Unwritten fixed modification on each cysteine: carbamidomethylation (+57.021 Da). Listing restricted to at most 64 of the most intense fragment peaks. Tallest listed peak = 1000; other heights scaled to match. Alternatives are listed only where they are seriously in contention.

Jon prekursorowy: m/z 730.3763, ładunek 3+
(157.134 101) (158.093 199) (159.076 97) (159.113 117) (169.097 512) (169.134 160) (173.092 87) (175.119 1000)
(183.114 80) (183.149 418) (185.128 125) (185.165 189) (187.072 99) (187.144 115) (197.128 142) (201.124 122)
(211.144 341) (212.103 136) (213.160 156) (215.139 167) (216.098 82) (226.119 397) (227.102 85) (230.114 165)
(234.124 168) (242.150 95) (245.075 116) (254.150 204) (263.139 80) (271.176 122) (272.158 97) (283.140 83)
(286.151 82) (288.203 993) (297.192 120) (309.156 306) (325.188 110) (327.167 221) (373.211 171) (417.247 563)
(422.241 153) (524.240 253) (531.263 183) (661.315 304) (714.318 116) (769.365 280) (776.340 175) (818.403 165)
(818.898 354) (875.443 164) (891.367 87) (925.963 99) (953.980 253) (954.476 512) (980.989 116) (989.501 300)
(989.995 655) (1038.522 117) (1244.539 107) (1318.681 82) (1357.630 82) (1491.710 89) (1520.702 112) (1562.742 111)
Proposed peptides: {"LPAGTIVYLVN[Deamidated]RDDEDELR": 0.98}
Modifications: deamidation on N11
Chemical formula: C95H153N25O34
Precursor error: +2.7 ppm
Peak assignments: 158.093 = y1-NH3, 159.076 = int GT, 169.097 = int PA, 175.119 = y1, 183.149 = a2, 185.165 = int IV-CO, 187.144 = int TI-CO, 197.128 = int TI-H2O, 211.144 = b2, 212.103 = int AGT-H2O, 213.160 = int IV, 215.139 = int TI, 226.119 = int PAG, 230.114 = int AGT, 245.075 = int DE, 263.139 = int VY, 271.176 = y2-NH3, 288.203 = y2, 327.167 = int PAGT, 417.247 = y3, 422.241 = b5-H2O, 524.240 = y8++, 661.315 = y5, 769.365 = y12++, 776.340 = y6, 818.898 = y13++, 875.443 = y14++, 891.367 = y7, 925.963 = y15++, 954.476 = y16++, 980.989 = y17-H2O++, 989.995 = y17++, 1038.522 = y18++, 1244.539 = y10-NH3, 1357.630 = y11-NH3, 1520.702 = y12-NH3

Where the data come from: Proteins were digested with trypsin. MS2 fragmentation method: HCD.